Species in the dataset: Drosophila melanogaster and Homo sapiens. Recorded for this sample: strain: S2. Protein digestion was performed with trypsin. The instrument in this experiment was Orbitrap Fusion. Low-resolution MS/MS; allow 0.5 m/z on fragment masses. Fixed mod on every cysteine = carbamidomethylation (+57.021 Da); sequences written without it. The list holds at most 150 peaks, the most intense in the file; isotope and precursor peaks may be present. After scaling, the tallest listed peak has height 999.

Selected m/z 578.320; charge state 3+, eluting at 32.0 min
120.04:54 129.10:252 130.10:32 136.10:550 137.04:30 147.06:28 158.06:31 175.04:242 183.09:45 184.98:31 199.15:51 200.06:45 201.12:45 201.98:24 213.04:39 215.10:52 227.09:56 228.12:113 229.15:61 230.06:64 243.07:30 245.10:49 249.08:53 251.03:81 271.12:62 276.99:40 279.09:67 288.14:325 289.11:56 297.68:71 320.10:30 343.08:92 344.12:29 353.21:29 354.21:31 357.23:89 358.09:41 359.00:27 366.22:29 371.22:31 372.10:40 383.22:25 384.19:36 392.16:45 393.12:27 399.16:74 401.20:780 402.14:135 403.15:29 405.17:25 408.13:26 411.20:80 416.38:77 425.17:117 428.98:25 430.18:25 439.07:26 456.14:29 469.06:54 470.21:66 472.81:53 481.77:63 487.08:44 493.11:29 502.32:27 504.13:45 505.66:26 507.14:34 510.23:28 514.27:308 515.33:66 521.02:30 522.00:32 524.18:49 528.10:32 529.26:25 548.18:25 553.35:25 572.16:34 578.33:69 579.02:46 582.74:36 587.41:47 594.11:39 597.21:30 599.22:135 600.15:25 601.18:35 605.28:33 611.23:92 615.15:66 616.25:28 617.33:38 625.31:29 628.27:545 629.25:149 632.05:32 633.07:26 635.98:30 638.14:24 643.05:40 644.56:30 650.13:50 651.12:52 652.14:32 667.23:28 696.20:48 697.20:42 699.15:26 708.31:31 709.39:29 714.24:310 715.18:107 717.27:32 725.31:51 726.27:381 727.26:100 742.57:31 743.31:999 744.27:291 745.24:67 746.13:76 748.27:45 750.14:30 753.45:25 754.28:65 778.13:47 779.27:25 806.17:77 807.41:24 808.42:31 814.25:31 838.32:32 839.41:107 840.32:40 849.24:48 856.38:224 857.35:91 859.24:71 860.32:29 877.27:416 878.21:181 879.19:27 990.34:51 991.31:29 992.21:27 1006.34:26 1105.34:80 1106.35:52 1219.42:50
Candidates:
* VKELEDYLDNLLLR | 99%
PTMs: none
Molecular formula: C78H129N19O25
Theoretical neutral mass: 1731.9407 Da
Taxon: Drosophila melanogaster
Peak assignments:
mz,ion
136.10,Imm-Y
175.04,y1
228.12,b2
288.14,y2
357.23,b3
401.20,y3
402.14,y3 iso1
470.21,b4
514.27,y4
515.33,y4 iso1
599.22,b5
600.15,b5 iso1
611.23,y5-17
628.27,y5
629.25,y5 iso1
714.24,b6
715.18,b6 iso1
726.27,y6-17
727.26,y6-17 iso1
743.31,y6
744.27,y6 iso1
839.41,y7-17
840.32,y7-17 iso1
856.38,y7
857.35,y7 iso1
877.27,b7
878.21,b7 iso1
990.34,b8
991.31,b8 iso1
1105.34,b9
1106.35,b9 iso1
1219.42,b10